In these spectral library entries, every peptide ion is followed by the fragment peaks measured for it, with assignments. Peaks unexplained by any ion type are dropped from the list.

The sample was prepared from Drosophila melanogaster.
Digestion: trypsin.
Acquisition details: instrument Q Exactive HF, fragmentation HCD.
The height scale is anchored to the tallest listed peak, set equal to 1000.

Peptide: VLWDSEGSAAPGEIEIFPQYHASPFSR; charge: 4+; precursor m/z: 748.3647
mass=213.160;height=129 b2
mass=215.140;height=143 internal-EI-28
mass=226.119;height=134 internal-PQ
mass=243.134;height=238 internal-EI
mass=256.130;height=128 internal-ASP
mass=284.124;height=548 internal-PGE
mass=355.163;height=52 internal-APGE
mass=356.221;height=69 internal-IEI
mass=397.207;height=194 internal-PGEI
mass=401.204;height=44 y7^2
mass=429.197;height=84 internal-GEIE
mass=506.272;height=166 y4
mass=514.272;height=45 b4
mass=526.250;height=250 internal-PGEIE
mass=593.304;height=194 y5
mass=595.292;height=943 y10^2
mass=597.278;height=51 internal-PQYHA
mass=639.337;height=70 internal-PGEIEI
mass=658.999;height=171 y17^3
mass=659.815;height=41 y11-18^2
mass=664.341;height=315 y6
mass=668.825;height=379 y11^2
mass=725.370;height=148 y12^2
mass=730.345;height=67 b6
mass=780.881;height=106 y13-18^2
mass=789.889;height=243 y13^2
mass=801.400;height=326 y7
mass=846.435;height=161 y14^2
mass=856.385;height=137 b8-18
mass=874.396;height=92 b8
mass=927.425;height=105 b9-18
mass=939.465;height=106 y16^2
mass=939.961;height=136 y16^2 M+1
mass=945.430;height=118 b9
mass=964.469;height=245 y8
mass=987.994;height=252 y17^2
mass=998.453;height=71 b10-18
mass=1016.462;height=185 b10
mass=1092.521;height=108 y9
mass=1171.571;height=42 y10-18
mass=1189.578;height=1000 y10
mass=1336.643;height=344 y11
mass=1449.718;height=83 y12
mass=1578.767;height=86 y13
Conf.: 0.99

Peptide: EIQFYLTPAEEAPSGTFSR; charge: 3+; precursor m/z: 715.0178
mass=157.097;height=24 internal-PS-28
mass=169.097;height=71 internal-PA
mass=175.119;height=25 y1
mass=185.092;height=26 internal-PS
mass=215.139;height=69 a2
mass=225.124;height=33 b2-18
mass=241.083;height=23 internal-EE-18
mass=243.136;height=20 b2
mass=249.124;height=21 internal-TF
mass=259.092;height=27 internal-EE
mass=270.146;height=27 internal-TPA
mass=276.134;height=19 internal-QF
mass=298.141;height=117 internal-PAE
mass=311.139;height=26 internal-FY
mass=353.182;height=151 b3-18
mass=371.194;height=73 b3
mass=376.191;height=161 y7^2
mass=399.187;height=45 internal-TPAE
mass=427.182;height=115 internal-PAEE
mass=439.200;height=29 internal-QFY
mass=498.220;height=39 internal-PAEEA
mass=500.247;height=63 b4-18
mass=518.266;height=44 b4
mass=567.291;height=91 y5
mass=624.796;height=47 y12^2
mass=636.308;height=30 y6-18
mass=653.332;height=25 a5
mass=654.321;height=196 y6
mass=663.315;height=36 b5-18
mass=664.307;height=29 b5-17
mass=681.322;height=61 b5
mass=733.359;height=44 y7-18
mass=751.375;height=1000 y7
mass=794.411;height=44 b6
mass=822.415;height=182 y8
mass=877.445;height=64 b7-18
mass=895.459;height=69 b7
mass=933.440;height=21 y9-18
mass=951.453;height=126 y9
mass=1080.495;height=77 y10
mass=1151.535;height=50 y11
mass=1248.585;height=107 y12
Conf.: 0.99

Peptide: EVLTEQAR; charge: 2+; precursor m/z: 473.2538
mass=72.082;height=170 imm(V)
mass=74.061;height=42 imm(T)
mass=84.045;height=50 imm(E-18)
mass=86.097;height=861 imm(L/I)
mass=102.056;height=77 a1
mass=158.093;height=22 y1-17
mass=175.119;height=141 y1
mass=187.144;height=103 internal-LT-28
mass=197.128;height=56 internal-LT-18
mass=201.124;height=829 a2
mass=211.108;height=108 b2-18
mass=213.088;height=24 internal-TE-18
mass=215.140;height=114 internal-LT
mass=229.119;height=262 b2
mass=231.099;height=50 internal-TE
mass=246.158;height=84 y2
mass=302.657;height=33 y5^2
mass=324.192;height=55 b3-18
mass=350.193;height=43 y6-18^2
mass=357.188;height=41 y3-17
mass=359.199;height=42 y6^2
mass=374.215;height=280 y3
mass=399.729;height=26 y7-18^2
mass=425.241;height=77 b4-18
mass=485.246;height=47 y4-18
mass=503.259;height=517 y4
mass=586.293;height=42 y5-18
mass=587.283;height=25 y5-17
mass=604.307;height=1000 y5
mass=699.378;height=57 y6-18
mass=717.390;height=723 y6
mass=816.454;height=23 y7
Conf.: 0.99